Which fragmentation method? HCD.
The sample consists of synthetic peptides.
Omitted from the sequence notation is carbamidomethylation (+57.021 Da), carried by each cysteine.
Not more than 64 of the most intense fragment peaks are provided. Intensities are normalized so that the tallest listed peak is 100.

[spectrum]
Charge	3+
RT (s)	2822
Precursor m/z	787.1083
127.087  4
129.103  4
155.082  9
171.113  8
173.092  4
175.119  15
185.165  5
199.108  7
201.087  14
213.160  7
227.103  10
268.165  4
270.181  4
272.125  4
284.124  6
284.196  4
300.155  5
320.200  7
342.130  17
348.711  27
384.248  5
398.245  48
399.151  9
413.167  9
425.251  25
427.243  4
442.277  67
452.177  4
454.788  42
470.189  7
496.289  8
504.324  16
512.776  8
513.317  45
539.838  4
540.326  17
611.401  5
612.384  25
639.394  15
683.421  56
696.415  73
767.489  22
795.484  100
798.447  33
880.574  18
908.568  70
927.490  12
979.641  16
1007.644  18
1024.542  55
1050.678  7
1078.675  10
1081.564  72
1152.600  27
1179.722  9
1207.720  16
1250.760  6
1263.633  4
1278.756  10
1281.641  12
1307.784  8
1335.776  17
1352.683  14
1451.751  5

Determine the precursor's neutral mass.
2358.303 Da, the result of (m/z minus 1.00728) times 3.

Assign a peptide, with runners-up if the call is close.
  RAGAALVGVLVAEAGPEDAVAPGLR (99%)

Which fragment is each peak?
ion	m/z
int. GP-28	127.087
int. GP	155.082
int. VA	171.113
int. AE-28	173.092
y1	175.119
int. LV-28	185.165
int. PE-28	199.108
int. AE	201.087
int. LV	213.160
int. PE	227.103
int. VAP	268.165
int. LVG	270.181
int. AEA	272.125
int. GPE	284.124
int. ALV	284.196
int. VAE	300.155
b7^2+	320.200
int. PED	342.130
b8^2+	348.711
b9^2+	398.245
int. GPED	399.151
int. PEDA	413.167
y4-17	425.251
b5	427.243
y4	442.277
b10^2+	454.788
y5-17	496.289
b11^2+	504.324
y10^2+	512.776
y5	513.317
b12^2+	539.838
b6	540.326
a7	611.401
y6	612.384
b7	639.394
y7	683.421
b8	696.415
a9	767.489
b9	795.484
y8	798.447
a10	880.574
b10	908.568
y9	927.490
a11	979.641
b11	1007.644
y10	1024.542
a12	1050.678
b12	1078.675
y11	1081.564
y12	1152.600
a13	1179.722
b13	1207.720
a14	1250.760
y13-18	1263.633
b14	1278.756
y13	1281.641
a15	1307.784
b15	1335.776
y14	1352.683
y15	1451.751

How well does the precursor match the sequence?
Compared with the calculated m/z (787.1079), the error amounts to +0.5 ppm.

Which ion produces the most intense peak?
Ion b9 is the peak at m/z 795.484: the first 9 residues (RAGAALVGV), charge 1+.